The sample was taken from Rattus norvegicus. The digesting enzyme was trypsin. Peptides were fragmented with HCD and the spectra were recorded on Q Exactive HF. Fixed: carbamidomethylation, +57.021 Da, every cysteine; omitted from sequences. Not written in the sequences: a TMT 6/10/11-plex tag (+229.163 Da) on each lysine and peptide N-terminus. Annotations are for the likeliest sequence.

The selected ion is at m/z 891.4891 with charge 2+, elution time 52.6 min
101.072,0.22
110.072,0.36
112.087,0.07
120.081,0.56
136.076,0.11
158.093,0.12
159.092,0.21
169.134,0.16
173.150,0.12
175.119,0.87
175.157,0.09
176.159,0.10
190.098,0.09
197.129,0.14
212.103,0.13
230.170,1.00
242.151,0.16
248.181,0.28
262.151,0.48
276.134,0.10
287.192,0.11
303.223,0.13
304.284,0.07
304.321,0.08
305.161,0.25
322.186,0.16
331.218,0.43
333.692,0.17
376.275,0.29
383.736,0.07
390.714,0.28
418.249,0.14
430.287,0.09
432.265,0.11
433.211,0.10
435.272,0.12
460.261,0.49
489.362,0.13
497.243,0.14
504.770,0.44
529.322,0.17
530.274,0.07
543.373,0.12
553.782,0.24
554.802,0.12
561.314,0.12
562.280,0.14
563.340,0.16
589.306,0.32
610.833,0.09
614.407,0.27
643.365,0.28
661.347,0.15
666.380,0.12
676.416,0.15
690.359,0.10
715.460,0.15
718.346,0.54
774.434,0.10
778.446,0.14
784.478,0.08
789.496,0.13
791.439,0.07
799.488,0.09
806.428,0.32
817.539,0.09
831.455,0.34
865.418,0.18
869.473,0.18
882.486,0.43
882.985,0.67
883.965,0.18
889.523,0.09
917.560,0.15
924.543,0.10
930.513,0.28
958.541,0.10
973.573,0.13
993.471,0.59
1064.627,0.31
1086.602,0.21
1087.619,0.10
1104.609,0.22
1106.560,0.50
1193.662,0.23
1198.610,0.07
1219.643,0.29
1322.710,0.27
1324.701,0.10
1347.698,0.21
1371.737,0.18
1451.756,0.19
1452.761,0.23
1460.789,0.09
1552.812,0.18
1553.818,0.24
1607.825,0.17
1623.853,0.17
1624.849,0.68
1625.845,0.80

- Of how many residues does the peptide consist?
  The peptide has 12 residues.

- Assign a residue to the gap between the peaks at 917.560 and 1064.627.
  Measured gap 147.067 versus residue mass 147.068: a match to phenylalanine (F).

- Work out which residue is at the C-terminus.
  Arginine [R].

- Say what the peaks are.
  230.170 = cleaved tag, 175.119 = y1, 882.985 = precursor-NH3^2, 993.471 = b6, 120.081 = F immonium, 718.346 = b4, 1106.560 = b7, 460.261 = b2, 882.486 = precursor-H2O^2, 331.218 = b1, 589.306 = b3, 1064.627 = y8, 1219.643 = b8, 1322.710 = y10, 305.161 = y2-NH3, 1193.662 = y9, 1452.761 = y11 M+1, 101.072 = Q immonium, 1347.698 = b9, 1451.756 = y11, 865.418 = b5, 242.151 = int QL, 322.186 = y2, 917.560 = y7, 676.416 = y5, 418.249 = y3-NH3, 303.223 = a1, 789.496 = y6, 158.093 = y1-NH3, 435.272 = y3, 561.314 = a3, 432.265 = a2, 276.134 = int FQ, 1460.789 = b10, 112.087 = R-NH3 immonium

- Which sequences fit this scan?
  TEEEFQLLQIFR
Probability correct: 0.99

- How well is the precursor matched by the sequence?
  The deviation from the calculated m/z of 891.4854 is +4.2 ppm.

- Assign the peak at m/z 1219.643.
  The peak at m/z 1219.643 is assigned to b8, which represents the first 8 residues (TEEEFQLL), charge 1+.